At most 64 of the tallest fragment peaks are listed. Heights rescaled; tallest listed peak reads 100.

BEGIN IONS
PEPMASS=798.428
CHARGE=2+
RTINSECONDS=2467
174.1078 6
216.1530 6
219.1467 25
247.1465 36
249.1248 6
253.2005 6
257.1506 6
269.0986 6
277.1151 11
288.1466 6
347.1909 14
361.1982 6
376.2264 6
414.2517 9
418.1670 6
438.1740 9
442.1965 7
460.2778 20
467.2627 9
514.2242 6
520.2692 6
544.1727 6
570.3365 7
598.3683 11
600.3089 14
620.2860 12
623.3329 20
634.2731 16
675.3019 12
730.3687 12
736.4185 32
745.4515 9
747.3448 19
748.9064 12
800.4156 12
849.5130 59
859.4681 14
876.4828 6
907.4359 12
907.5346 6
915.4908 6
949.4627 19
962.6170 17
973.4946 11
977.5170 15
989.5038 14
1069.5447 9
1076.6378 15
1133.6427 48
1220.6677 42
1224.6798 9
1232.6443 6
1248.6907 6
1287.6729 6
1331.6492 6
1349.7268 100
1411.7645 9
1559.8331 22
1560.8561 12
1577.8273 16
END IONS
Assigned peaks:
  347.1909 y(3)
  460.2778 y(4)
  623.3329 y(5)
  736.4185 y(6)
  849.5130 y(7)
  962.6170 y(8)
  1076.6378 y(9)
  1133.6427 y(10)
  1220.6677 y(11)
  1349.7268 y(12)
  748.9064 y(13)^2
  247.1465 b(2)
  634.2731 b(6)
  747.3448 b(7)
  730.3687 b(7)-NH3
  1232.6443 b(11)-NH3
  219.1467 a(2)
  249.1248 int FE-CO
  277.1151 int FE
Likeliest peptide: VFESGNILLYLAEK, high, 99%
Formula: C75H118N16O22 | Backbone bonds with an ion: 11 of 13 | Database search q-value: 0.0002 | Measured neutral mass: 1594.841 Da

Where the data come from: Sample organism: Klebsiella pneumoniae subsp. pneumoniae KP5-1. The peptides result from digestion with trypsin. MS used: TripleTOF 5600.